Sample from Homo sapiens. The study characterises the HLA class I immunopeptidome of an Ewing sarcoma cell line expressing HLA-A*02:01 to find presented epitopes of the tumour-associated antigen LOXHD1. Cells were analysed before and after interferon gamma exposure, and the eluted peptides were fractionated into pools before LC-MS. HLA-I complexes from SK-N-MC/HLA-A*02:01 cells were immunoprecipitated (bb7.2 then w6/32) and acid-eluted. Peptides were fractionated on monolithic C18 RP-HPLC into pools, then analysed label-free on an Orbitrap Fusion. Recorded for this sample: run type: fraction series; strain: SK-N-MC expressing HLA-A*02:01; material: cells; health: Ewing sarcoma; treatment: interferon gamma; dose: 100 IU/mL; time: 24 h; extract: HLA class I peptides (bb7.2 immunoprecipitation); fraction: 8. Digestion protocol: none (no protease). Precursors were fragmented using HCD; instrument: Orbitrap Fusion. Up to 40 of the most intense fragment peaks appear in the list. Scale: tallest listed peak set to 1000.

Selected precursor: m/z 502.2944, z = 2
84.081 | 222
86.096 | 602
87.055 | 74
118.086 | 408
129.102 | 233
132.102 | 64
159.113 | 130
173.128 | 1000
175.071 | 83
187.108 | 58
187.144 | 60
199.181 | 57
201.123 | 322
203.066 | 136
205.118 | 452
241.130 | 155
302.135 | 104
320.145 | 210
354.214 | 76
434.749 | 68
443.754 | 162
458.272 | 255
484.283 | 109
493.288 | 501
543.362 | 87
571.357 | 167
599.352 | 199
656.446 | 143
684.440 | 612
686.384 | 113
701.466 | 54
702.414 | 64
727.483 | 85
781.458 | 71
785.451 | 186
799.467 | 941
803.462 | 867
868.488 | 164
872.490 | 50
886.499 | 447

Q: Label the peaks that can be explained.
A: 118.09 (y1 +V); 205.12 (y2 +S); 320.15 (y3 +D); 702.41 (y6 +RLL); 803.46 (y7 +T); 201.12 (b2 +SL); 458.27 (b4 +TR); 571.36 (b5 +L); 684.44 (b6 +L); 799.47 (b7 +D); 886.50 (b8 +S); 443.75 (b8(2+)); 187.11 (y2-18); 302.14 (y3-18); 785.45 (y7-18); 781.46 (b7-18); 868.49 (b8-18); 434.75 (b8-18(2+)); 173.13 (a2); 543.36 (a5); 656.45 (a6); 493.29 (parent-18(2+)); 175.07 (internal DS-28); 203.07 (internal DS); 86.10 (imm(L/I))

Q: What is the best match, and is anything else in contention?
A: SLTRLLDSV
Assignment confidence: confident, 99%
Competing matches: none

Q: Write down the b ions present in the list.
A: b2, b4, b5, b6, b7 and b8.